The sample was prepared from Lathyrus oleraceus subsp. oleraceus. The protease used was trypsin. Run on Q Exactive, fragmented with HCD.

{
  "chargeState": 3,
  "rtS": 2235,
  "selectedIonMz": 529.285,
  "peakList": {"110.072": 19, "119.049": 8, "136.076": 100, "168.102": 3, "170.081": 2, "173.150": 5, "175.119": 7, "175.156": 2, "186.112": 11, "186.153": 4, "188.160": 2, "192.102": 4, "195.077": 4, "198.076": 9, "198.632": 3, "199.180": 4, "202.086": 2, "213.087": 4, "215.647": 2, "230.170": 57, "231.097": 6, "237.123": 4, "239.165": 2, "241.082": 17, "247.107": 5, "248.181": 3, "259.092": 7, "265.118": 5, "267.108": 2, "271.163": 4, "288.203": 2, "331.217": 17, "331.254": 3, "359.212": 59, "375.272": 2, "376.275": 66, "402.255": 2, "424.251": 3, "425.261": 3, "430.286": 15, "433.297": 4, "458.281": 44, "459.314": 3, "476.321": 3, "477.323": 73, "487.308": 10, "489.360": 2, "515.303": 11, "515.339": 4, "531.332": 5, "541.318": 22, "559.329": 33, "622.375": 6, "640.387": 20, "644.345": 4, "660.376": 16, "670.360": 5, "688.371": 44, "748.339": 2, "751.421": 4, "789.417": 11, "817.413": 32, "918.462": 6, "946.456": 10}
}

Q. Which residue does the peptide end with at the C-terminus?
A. Lysine, written K.

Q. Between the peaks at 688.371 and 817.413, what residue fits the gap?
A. The step is 129.042; glutamate (E) has residue mass 129.043 and matches it.

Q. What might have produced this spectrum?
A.
1) [+229.1629]-EVTEEEYTK[+229.1629] (prob. 0.99)

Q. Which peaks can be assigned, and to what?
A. imm(Y) = 136.076; int(TE-H2O) = 213.087; whole tag = 230.170; int(TE) = 231.097; int(YT-CO) = 237.123; y2^2 = 239.165; int(EE-H2O) = 241.082; int(YT-H2O) = 247.107; int(EE) = 259.092; int(YT) = 265.118; a1 = 331.217; b1 = 359.212; y1 = 376.275; a2 = 430.286; b2 = 458.281; y2-H2O = 459.314; y2 = 477.323; a3 = 531.332; b3-H2O = 541.318; b3 = 559.329; y3-H2O = 622.375; y3 = 640.387; a4 = 660.376; b4-H2O = 670.360; b4 = 688.371; y4-H2O = 751.421; a5 = 789.417; b5 = 817.413; a6 = 918.462; b6 = 946.456

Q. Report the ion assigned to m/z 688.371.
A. m/z 688.371 is due to b4, that is, the first 4 residues (EVTE), charge 1+.

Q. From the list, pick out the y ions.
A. y1, y2 and y3.